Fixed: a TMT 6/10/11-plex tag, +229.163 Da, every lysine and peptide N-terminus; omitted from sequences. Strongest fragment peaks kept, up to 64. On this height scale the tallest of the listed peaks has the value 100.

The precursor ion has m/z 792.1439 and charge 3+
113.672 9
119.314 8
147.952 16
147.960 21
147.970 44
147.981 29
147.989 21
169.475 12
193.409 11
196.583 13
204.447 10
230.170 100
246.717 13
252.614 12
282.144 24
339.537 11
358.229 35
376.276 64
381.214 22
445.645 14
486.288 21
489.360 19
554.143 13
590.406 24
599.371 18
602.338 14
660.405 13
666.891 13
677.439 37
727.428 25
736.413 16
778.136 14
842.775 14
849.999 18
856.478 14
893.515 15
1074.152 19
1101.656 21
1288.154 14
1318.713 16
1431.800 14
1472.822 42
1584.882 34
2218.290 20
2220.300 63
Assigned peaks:
m/z 376.276: y1
m/z 489.360: y2
m/z 590.406: y3
m/z 677.439: y4
m/z 358.229: b1
m/z 486.288: b2
m/z 599.371: b3
m/z 727.428: b4
m/z 856.478: b5
m/z 736.413: b8^2
m/z 230.170: tag ion
Candidate sequences: {"QQLQEKEELISTLK": "99%"}
Share of listed intensity explained: 37%
Backbone bonds with an ion: 10 of 13
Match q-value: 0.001
Observed mass: 2373.410 Da

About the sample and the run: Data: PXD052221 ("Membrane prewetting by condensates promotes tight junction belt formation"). Sample origin: Canis lupus familiaris. Experimental condition: strain: MDCK-II. Proteins were proteolysed with trypsin. The mass spectrometer used for acquisition was Orbitrap Fusion Lumos.